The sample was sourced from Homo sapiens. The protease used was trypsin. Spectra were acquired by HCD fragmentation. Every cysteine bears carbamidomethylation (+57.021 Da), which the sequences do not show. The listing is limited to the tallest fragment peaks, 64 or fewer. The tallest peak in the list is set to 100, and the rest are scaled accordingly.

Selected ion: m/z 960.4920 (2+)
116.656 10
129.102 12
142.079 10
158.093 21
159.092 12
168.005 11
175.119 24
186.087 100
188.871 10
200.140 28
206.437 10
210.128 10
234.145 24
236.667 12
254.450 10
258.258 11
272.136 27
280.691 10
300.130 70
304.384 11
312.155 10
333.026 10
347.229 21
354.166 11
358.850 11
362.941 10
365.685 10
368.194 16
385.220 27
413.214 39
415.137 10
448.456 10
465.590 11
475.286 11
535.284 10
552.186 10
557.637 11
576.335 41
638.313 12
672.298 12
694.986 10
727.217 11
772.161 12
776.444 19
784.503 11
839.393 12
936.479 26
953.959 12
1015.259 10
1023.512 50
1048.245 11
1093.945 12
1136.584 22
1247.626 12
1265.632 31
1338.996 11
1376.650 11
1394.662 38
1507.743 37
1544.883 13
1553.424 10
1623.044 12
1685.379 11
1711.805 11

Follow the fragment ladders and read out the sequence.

With a charge of 2+, the precursor at m/z 960.4920 amounts to 1918.969 Da as a neutral molecule.

y fragments, read from the C-terminus, starting with one water and one proton (19.018):
y2 234.145: +215.127 = perhaps K + S (order unknown)
y3 347.229: +113.084 = L/I
y4 475.286: +128.057 = Q
y5 576.335: +101.049 = T
y7 776.444: +200.109 = perhaps L/I + S, or T + V (order unknown)
y8 936.479: +160.035 = C(+57.02)
y9 1023.512: +87.033 = S
y10 1136.584: +113.072 = L/I
y11 1265.632: +129.048 = maybe E
y12 1394.662: +129.030 = E
y13 1507.743: +113.081 = L/I
From the last y ion to the whole peptide (MH+): 412.23 = a stretch that the mass alone does not identify

With a proton (1.007) as the starting point, the b ladder from the N-terminus reads:
b2 186.087: +185.080 = perhaps A + N, or G + Q (order unknown)
b3 300.130: +114.043 = N
b4 413.214: +113.084 = L/I

That gives {185.080}NLLE{129.048}LSC{200.109}TQL{215.127}; these steps do not settle the rest. L = Leu or Ile.

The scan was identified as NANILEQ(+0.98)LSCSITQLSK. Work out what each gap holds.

- NA: calculated 185.080, observed 185.080
- Q(+0.98): calculated 129.043, observed 129.048
- SI: calculated 200.116, observed 200.109
- SK: calculated 215.127, observed 215.127
Total: 1918.967 Da calculated, 1918.969 Da from the precursor.

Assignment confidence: confident
Marked peaks: b2 = 186.09, b3 = 300.13, y9 = 1023.51, y5 = 576.34, b4 = 413.21, y12 = 1394.66, y13 = 1507.74, y11 = 1265.63, a3 = 272.14, a4 = 385.22, y8 = 936.48, y2 = 234.15, y10 = 1136.58, y3 = 347.23, a2 = 158.09, y7 = 776.44, b6-NH3 = 638.31, y11-H2O = 1247.63, y1-H2O = 129.10, y4 = 475.29, y12-H2O = 1376.65